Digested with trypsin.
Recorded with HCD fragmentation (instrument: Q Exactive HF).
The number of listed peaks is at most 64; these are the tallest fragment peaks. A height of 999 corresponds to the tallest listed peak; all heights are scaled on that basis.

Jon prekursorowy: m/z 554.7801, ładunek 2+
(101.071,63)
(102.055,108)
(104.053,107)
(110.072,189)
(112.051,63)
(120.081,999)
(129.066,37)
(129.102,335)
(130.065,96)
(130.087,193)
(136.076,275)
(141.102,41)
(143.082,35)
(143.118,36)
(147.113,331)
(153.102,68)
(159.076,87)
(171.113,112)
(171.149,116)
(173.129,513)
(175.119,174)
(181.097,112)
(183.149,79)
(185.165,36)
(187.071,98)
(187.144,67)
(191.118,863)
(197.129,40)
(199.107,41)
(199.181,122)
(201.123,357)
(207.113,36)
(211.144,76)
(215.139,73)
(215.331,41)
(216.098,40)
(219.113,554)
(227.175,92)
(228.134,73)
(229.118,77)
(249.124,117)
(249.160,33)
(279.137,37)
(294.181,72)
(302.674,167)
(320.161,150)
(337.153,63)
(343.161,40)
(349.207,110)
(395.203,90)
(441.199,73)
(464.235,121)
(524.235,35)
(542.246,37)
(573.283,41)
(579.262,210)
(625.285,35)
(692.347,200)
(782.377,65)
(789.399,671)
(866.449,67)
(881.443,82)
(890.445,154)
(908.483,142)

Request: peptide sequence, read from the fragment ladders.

A neutral mass of 1107.546 Da follows from the precursor at m/z 554.7801 with charge 2+.

From a start of water plus a proton (19.018), the y ions read from the C-terminal end:
y1 147.113: +128.095 = K
y3 349.207: +202.094 = perhaps A + M, or C + V, or T + T (order unknown)
y4 464.235: +115.028 = D
y5 579.262: +115.027 = D
y6 692.347: +113.085 = L/I
y7 789.399: +97.052 = P
y8 890.445: +101.046 = T
From the last y ion up to MH+: 218.11 = perhaps A + F (order unknown)

The b ladder begins at 1.007 (a proton) and is read from the N-terminus:
b2 219.113: +218.106 = perhaps A + F (order unknown)
b3 320.161: +101.048 = T

The steps fix {218.106}TPLDD{202.094}K, where a mass stands for residues that they leave open. I and L are not distinguished.

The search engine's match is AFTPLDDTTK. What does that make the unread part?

- AF: calculated 218.106, observed 218.106
- TT: calculated 202.095, observed 202.094
Peptide mass: 1107.545 Da (calculated).

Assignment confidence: 99%
Peak labels: 147.11 = y1 +K; 349.21 = y3 +TT; 464.24 = y4 +D; 579.26 = y5 +D; 692.35 = y6 +L; 789.40 = y7 +P; 395.20 = y7^2; 890.45 = y8 +T; 219.11 = b2 +AF; 320.16 = b3 +T; 129.10 = y1-18; 130.09 = y1-17; 191.12 = a2; 171.11 = TP-28 internal; 181.10 = TP-18 internal; 183.15 = PL-28 internal; 199.11 = TP internal; 201.12 = LD-28 internal; 211.14 = PL internal; 229.12 = LD internal; 249.12 = FT internal; 441.20 = PLDD internal; 542.25 = PLDDT internal; 120.08 = F immonium